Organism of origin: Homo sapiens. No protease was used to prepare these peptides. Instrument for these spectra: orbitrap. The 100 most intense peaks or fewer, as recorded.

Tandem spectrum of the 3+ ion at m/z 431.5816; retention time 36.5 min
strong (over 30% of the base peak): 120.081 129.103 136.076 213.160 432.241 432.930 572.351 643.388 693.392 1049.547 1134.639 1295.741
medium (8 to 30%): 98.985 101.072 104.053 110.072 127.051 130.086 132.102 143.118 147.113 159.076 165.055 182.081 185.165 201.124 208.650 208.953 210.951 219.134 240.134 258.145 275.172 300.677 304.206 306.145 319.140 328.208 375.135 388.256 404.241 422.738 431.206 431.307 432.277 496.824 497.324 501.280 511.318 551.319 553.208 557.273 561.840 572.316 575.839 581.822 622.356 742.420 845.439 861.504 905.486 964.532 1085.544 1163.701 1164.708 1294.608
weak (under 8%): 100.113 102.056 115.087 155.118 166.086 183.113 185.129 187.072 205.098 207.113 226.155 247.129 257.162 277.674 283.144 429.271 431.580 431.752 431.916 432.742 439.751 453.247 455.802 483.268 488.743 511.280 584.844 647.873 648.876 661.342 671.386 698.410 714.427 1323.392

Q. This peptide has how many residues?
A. It contains 11 residues.

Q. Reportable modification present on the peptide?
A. The answer is no.

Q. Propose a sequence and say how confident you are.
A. RKSEVAAYLQK, 99%

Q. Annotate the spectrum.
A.
101.07 → Imm-Q
102.06 → Imm-E
129.10 → y1-H2O
130.09 → y1-NH3
136.08 → Imm-Y
147.11 → y1
257.16 → y2-H2O
258.15 → y2-NH3
275.17 → y2
300.68 → b5^2
306.15 → int. AAY
388.26 → y3
431.58 → precursor^3
453.25 → b8^2
483.27 → b4-H2O
501.28 → b4
551.32 → y4
622.36 → y5
643.39 → a6
671.39 → b6
693.39 → y6
714.43 → a7
742.42 → b7
905.49 → b8

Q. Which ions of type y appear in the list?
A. y1, y2, y3, y4, y5 and y6.

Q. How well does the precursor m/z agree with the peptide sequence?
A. Compared with the calculated m/z (431.5822), the error amounts to -1.4 ppm.

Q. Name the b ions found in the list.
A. b4, b5, b6, b7 and b8.

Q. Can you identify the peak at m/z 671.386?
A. At m/z 671.386: b6, corresponding to the first 6 residues (RKSEVA), charge 1+.